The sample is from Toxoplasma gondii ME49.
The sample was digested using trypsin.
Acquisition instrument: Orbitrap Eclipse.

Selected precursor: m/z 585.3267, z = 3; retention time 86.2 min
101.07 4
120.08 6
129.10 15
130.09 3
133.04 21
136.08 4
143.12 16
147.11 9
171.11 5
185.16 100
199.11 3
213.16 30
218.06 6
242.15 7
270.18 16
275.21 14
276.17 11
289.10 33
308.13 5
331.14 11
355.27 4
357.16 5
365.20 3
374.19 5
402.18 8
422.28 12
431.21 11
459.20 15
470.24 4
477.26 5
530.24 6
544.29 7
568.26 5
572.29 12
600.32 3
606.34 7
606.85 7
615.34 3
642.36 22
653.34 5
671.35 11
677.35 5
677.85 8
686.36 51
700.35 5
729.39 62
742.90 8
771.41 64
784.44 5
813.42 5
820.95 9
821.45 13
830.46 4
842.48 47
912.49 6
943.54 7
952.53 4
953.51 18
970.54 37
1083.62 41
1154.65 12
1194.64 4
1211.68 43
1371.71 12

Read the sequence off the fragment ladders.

The precursor has m/z 585.3267 and charge 3+, which gives a neutral mass of 1752.958 Da.

y ions read from the C-terminal end; the starting point is water plus a proton (19.018):
y1 147.11: +128.09 = K
y2 275.21: +128.10 = K
y3 422.28: +147.07 = F
y5 642.36: +220.08 = a gap that may be G + Y (this step gives no order)
y6 729.39: +87.03 = S
y7 842.48: +113.09 = L/I
y8 970.54: +128.06 = Q
y9 1083.62: +113.08 = L/I
y10 1154.65: +71.03 = A
y11 1211.68: +57.03 = G
y12 1371.71: +160.03 = C(+57.02)
Difference between MH+ and the last y ion: 382.26 = residues left unassigned

The b-ion series, read from the N-terminus, with a start of 1.007 (one proton):
b2 213.16: +212.15 = a gap that may be L/I + V (this step gives no order)
b3 270.18: +57.02 = G
b ion 600.32: +330.14 = residues left unassigned
b ion 671.35: +71.03 = A
b ion 784.44: +113.09 = L/I
b ion 912.49: +128.05 = Q

Across the two ladders, b 270.18 to the complement of y 1371.71: 113.08 = L/I

Result: (212.15 Da)GLC[Carbamidomethyl]GALQLS(220.08 Da)FKK, incomplete where a mass is shown. L stands for leucine or isoleucine, which have the same mass.

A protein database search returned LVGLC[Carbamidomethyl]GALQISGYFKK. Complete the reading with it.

- LV: calculated 212.152, observed 212.15
- GY: calculated 220.085, observed 220.08
Its calculated mass is 1752.960 Da, and the precursor gives 1752.958.

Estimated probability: 0.99
Peak labels: 185.16 a2, 771.41 y14(2+), 729.39 y6, 686.36 y12(2+), 842.48 y7, 1211.68 y11, 1083.62 y9, 970.54 y8, 289.10 int C[Carbamidomethyl]GA, 213.16 b2, 642.36 y5, 133.04 imm. C(cam), 953.51 y8-NH3, 143.12 int GL-CO, 270.18 b3, 129.10 y1-H2O, 275.21 y2, 821.45 y15(2+) isotope, 1154.65 y10, 1371.71 y12, 422.28 y3, 331.14 int GLC[Carbamidomethyl], 671.35 b7, 276.17 int FK, 820.95 y15(2+), 147.11 y1, 402.18 int LC[Carbamidomethyl]GA, 742.90 y13(2+), 677.85 y12-NH3(2+), 606.85 y11(2+) isotope, 242.15 int LQ, 606.34 y11(2+), 218.06 int C[Carbamidomethyl]G, 912.49 b9, 120.08 imm. F, 677.35 y12-H2O(2+), 171.11 int GL, 653.34 b7-H2O, 784.44 b8, 308.13 int SGY, 477.26 y8-NH3(2+), 136.08 imm. Y, 1194.64 y11-NH3, 952.53 y8-H2O, 101.07 imm. Q, 600.32 b6, 365.20 y6(2+), 130.09 y1-NH3